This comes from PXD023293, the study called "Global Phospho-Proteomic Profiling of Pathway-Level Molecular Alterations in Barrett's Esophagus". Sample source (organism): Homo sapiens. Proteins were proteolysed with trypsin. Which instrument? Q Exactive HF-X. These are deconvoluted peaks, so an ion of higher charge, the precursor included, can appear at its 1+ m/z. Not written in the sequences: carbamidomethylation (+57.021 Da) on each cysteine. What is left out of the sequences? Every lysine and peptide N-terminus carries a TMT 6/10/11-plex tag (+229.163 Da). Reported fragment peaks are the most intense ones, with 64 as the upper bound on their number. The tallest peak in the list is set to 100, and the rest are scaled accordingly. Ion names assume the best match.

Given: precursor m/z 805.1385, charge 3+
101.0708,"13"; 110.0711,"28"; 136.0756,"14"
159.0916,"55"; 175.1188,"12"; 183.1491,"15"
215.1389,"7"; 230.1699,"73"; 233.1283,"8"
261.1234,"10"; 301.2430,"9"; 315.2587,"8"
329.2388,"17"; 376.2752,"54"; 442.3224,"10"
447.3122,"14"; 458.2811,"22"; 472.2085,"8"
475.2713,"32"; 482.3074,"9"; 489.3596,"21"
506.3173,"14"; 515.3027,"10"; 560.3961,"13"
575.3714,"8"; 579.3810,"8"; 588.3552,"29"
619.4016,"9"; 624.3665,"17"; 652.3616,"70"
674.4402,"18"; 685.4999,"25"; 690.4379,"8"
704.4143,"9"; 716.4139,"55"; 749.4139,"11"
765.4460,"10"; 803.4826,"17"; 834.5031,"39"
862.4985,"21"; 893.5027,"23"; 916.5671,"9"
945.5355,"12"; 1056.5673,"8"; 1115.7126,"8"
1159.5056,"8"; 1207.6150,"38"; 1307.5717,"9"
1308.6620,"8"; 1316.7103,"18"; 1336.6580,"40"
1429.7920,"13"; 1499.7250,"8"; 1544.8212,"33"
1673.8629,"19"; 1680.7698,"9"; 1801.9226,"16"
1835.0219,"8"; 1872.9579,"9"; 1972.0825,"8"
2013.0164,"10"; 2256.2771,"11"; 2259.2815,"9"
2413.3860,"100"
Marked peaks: {"175.1188": "y1+", "482.3074": "y4+", "1115.7126": "y7+", "1835.0219": "y13+", "1972.0825": "y14+", "329.2388": "b1+", "442.3224": "b2+", "579.3810": "b3+", "765.4460": "b5+", "893.5027": "b6+", "1056.5673": "b7+", "301.2430": "a1+", "2413.3860": "precursor+", "101.0708": "immonium Q", "110.0711": "immonium H", "136.0756": "immonium Y", "230.1699": "cleaved tag"}
Candidate: VLHGEQYLELYKPLPR, 0.90
Monoisotopic mass: 2412.3935 Da
Precursor mass error: +0.1 ppm
Matched intensity: 28%
Bonds covered: 9 of 15
Precursor neutral mass: 2412.394 Da